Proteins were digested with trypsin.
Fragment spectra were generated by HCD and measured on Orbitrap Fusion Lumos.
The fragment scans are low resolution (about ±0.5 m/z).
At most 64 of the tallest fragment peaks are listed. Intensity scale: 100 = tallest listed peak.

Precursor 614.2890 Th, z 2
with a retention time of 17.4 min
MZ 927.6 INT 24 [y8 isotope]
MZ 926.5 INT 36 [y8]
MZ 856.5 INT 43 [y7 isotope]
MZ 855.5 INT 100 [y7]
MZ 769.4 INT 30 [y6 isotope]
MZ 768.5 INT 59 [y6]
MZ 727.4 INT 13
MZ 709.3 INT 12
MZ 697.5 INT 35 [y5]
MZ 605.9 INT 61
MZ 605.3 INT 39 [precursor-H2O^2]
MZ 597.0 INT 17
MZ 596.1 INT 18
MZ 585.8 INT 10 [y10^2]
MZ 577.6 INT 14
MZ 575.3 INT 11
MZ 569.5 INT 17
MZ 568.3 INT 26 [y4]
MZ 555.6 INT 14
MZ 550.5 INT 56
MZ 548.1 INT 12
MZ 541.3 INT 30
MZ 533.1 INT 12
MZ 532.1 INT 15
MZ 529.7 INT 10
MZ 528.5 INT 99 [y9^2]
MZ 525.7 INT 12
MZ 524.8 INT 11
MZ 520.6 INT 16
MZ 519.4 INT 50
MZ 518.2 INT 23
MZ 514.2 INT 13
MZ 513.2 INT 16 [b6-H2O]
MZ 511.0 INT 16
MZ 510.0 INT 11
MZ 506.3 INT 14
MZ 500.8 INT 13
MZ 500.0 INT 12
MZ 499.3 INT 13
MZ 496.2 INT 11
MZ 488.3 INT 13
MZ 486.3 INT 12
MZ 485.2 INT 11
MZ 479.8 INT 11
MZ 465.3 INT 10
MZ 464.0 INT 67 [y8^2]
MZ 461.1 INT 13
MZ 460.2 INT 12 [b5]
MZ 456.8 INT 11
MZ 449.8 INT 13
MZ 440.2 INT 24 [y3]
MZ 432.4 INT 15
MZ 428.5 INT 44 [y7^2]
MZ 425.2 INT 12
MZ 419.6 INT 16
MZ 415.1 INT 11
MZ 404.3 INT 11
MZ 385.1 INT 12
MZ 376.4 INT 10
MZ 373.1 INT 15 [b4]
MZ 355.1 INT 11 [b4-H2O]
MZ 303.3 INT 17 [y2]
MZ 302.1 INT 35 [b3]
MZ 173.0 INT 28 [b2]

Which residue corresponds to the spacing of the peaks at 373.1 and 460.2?
The gap is 87.1, which matches serine (S), residue mass 87.0.

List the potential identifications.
{"GDEASAEQHRK": 0.99}

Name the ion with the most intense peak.
m/z: 855.5 | Ion: y7 | Description: the last 7 residues (SAEQHRK), charge 1+